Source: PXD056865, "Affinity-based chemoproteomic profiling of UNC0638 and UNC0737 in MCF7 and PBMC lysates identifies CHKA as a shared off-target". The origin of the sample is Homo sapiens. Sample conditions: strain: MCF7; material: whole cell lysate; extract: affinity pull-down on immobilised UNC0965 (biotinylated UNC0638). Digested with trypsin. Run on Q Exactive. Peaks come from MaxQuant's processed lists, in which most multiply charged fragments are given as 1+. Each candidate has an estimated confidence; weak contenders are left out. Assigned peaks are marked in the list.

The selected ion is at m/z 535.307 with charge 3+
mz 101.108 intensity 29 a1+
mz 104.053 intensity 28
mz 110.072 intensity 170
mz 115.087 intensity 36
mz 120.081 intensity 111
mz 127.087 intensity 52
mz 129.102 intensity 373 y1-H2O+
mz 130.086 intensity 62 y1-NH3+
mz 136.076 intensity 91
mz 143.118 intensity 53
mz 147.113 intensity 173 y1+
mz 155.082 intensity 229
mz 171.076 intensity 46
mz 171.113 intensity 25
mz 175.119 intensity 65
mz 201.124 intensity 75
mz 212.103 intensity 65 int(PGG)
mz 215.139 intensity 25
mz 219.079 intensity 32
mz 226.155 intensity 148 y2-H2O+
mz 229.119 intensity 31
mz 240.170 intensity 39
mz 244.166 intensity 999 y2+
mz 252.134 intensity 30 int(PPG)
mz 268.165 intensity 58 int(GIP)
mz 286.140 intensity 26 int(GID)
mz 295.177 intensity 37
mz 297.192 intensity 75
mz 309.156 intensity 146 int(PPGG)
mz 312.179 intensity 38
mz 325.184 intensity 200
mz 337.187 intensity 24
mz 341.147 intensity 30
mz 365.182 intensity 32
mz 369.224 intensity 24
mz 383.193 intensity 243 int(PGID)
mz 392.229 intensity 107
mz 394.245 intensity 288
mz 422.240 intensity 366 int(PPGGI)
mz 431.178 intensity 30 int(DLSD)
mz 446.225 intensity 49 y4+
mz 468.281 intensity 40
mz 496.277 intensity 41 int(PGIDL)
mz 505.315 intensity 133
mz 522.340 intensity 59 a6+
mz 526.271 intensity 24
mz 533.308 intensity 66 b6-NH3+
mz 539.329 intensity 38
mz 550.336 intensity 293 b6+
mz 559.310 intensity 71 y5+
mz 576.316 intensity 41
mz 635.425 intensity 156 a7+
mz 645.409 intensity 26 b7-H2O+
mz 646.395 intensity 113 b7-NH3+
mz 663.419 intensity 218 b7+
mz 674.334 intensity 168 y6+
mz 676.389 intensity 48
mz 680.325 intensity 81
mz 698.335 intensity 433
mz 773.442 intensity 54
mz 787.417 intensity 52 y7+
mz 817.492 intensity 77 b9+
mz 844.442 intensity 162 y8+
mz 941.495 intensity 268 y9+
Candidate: KLPPGGIPGIDLSDPK
Conf.: 65%
Other possibilities: KLPPGGLPGIDLSDPK (confidence 30%)
These differ only by I and L, which have the same mass.
Observed mass: 1602.899 Da